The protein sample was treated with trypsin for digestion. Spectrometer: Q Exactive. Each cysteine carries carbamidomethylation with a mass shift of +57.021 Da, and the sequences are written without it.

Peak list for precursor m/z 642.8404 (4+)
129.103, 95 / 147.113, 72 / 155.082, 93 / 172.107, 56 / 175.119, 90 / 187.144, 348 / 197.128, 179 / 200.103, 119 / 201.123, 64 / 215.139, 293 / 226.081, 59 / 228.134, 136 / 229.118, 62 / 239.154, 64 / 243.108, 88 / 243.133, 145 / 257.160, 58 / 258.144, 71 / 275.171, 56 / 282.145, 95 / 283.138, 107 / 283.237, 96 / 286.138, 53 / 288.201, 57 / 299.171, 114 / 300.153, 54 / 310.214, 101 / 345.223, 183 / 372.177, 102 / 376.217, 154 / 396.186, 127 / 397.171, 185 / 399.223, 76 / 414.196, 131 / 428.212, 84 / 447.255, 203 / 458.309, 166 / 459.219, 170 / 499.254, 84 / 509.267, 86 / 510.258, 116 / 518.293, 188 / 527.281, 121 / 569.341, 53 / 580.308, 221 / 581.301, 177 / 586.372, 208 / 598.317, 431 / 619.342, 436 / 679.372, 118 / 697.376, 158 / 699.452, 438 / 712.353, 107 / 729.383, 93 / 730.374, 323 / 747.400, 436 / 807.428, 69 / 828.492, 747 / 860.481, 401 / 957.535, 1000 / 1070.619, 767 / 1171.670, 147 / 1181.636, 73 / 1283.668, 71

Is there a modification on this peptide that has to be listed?
The answer is no.

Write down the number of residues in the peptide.
Peptide length = 24 residues.

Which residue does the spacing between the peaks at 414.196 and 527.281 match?
Gap: 113.085 | Match: leucine or isoleucine (L/I) | Residue mass: 113.084

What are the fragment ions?
147.113 y1 +K, 275.171 y2 +Q, 376.217 y3 +T, 447.255 y4 +A, 518.293 y5 +A, 619.342 y6 +T, 747.400 y7 +Q, 860.481 y8 +L, 200.103 b2 +QA, 299.171 b3 +V, 414.196 b4 +D, 527.281 b5 +I, 598.317 b6 +A, 697.376 b7 +V, 129.103 y1-H2O, 257.160 y2-H2O, 258.144 y2-NH3, 729.383 y7-H2O, 730.374 y7-NH3, 282.145 b3-NH3, 396.186 b4-H2O, 397.171 b4-NH3, 509.267 b5-H2O, 510.258 b5-NH3, 580.308 b6-H2O, 581.301 b6-NH3, 679.372 b7-H2O, 807.428 b8-H2O, 172.107 a2, 201.123 internal-DI-CO, 228.134 internal-VQ, 229.118 internal-DI, 243.108 internal-QN, 286.138 internal-AVD, 300.153 internal-DIA, 399.223 internal-AVDI

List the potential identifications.
QAVDIAVQATQNLNNQLQTAATQK, 0.99

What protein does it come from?
Apolipophorin-III-like protein (A4, A0A8U1C068), residues 169 to 192.

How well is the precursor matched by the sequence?
The deviation from the calculated m/z of 642.8399 is +0.8 ppm.